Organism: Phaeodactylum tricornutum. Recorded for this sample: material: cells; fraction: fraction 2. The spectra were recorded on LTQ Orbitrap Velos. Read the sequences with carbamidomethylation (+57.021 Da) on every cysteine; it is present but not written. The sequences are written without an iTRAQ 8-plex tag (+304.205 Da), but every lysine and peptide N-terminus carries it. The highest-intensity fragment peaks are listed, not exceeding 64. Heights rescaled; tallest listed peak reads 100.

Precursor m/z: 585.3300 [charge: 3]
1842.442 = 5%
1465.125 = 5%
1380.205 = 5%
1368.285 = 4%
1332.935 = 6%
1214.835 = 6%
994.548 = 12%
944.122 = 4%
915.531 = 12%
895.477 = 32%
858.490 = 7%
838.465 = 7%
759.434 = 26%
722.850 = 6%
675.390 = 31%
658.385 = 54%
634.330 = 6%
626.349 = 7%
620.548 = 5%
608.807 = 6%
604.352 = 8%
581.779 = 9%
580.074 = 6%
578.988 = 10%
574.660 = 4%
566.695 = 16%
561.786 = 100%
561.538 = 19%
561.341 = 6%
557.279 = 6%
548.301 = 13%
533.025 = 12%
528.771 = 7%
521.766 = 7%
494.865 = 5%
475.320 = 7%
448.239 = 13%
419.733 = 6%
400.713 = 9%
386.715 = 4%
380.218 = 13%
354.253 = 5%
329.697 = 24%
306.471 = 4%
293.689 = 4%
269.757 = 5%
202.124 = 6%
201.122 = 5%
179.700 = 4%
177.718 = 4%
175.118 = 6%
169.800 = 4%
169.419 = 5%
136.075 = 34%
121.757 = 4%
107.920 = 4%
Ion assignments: none
Best candidate: unassigned
Measured neutral mass: 1752.968 Da